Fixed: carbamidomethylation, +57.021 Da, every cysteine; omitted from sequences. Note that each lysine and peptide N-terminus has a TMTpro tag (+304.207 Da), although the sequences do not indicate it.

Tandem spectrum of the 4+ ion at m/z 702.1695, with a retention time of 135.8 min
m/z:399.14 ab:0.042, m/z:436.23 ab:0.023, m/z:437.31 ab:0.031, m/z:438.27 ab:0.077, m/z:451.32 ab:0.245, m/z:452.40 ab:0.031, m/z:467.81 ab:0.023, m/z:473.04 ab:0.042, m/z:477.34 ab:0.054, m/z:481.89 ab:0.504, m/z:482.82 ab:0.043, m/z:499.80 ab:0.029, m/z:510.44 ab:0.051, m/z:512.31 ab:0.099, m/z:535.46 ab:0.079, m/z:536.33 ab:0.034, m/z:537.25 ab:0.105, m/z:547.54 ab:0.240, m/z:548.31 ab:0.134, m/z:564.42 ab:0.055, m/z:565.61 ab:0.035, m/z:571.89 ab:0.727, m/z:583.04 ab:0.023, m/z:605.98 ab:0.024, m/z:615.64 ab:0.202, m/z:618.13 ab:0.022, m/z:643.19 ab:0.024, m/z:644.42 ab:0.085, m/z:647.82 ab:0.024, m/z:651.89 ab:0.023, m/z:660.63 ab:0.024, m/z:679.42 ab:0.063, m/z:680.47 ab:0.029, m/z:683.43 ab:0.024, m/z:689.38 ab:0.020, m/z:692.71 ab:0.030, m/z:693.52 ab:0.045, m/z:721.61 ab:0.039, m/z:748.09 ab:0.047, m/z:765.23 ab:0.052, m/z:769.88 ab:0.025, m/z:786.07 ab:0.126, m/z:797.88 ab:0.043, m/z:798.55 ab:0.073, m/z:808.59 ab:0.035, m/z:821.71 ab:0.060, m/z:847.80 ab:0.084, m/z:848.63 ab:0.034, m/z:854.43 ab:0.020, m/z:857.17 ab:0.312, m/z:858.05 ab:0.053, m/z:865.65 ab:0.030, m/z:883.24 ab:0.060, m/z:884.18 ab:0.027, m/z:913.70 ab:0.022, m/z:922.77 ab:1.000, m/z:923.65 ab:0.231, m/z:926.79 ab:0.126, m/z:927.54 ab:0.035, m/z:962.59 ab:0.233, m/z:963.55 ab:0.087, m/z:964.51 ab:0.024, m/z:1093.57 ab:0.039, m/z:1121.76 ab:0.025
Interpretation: IILPPEKELAMPGEDLK [very strong, 99%]
Modified residues: only the fixed ones
Error: -1.9 ppm
Intensity explained: 47%
Backbone bonds with an ion: 7 of 16
Protein match: Elongation factor Tu, mitochondrial (TUFM, P49411)
Residues: 392-408
Observed mass: 2804.649 Da
Order taken from the database: I1-L3, P4-A10, P12-G13
Fragment assignments:
451.32  y1
564.42  y2
679.42  y3
808.59  y4
962.59  y6
481.89  y6^2+
1093.57  y7
547.54  y7^2+
644.42  b3
857.17  b10^2+
922.77  b11^2+
1121.76  b15^2+
452.40  y1 isotope
680.47  y3 isotope
963.55  y6 isotope

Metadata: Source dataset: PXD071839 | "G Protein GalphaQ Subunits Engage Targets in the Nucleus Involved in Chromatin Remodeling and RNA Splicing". Organism of origin: Homo sapiens. Sample conditions: strain: HEK293A; material: cells; extract: streptavidin pulldown of biotinylated proteins; multiplexed conditions: Galphaq(Q209L)-TurboID, Galphaq(wild type)-TurboID, TurboID-CaaX control. The digestion used trypsin. The instrument in this experiment was Orbitrap Fusion; ions were fragmented by CID. Expect fragment mass errors of up to 0.5 m/z.